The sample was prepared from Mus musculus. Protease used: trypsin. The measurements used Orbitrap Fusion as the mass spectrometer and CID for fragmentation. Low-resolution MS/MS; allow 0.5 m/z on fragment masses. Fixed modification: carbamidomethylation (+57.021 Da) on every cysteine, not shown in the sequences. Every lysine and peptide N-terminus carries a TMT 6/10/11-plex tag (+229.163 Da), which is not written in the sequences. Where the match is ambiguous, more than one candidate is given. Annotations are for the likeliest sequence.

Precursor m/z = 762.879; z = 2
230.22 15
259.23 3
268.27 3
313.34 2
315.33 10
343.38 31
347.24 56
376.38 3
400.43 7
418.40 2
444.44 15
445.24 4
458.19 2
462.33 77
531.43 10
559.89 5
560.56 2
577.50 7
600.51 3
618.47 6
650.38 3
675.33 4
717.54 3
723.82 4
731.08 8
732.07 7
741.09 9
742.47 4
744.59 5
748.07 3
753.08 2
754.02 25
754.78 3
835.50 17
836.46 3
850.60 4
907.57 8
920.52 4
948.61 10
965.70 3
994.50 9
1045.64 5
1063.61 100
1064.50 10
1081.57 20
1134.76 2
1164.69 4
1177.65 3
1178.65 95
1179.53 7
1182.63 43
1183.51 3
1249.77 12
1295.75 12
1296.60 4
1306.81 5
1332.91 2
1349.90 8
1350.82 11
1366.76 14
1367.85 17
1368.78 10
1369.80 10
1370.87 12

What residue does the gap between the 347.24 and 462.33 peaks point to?
Taking the difference yields 115.09, in agreement with aspartate (D), residue mass 115.03.

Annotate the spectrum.
347.24: y3, 462.33: y4, 577.50: y5, 850.60: y7, 907.57: y8, 994.50: y9, 1081.57: y10, 1182.63: y11, 343.38: b1, 444.44: b2, 531.43: b3, 618.47: b4, 675.33: b5, 835.50: b6, 948.61: b7, 1063.61: b8, 1178.65: b9, 1249.77: b10, 1350.82: b11, 259.23: y2-NH3, 1164.69: y11-H2O, 600.51: b4-H2O, 1045.64: b8-H2O, 315.33: a1, 920.52: a7, 754.02: prec-H2O++, 836.46: b6 isotope, 1179.53: b9 isotope, 1183.51: y11 isotope

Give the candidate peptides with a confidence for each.
LTSSGCIDDATR [0.99]

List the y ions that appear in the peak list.
y3, y4, y5, y7, y8, y9, y10 and y11.

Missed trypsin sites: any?
No.

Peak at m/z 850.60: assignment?
The ion y7 gives the peak at m/z 850.60; it corresponds to the last 7 residues (CIDDATR), charge 1+.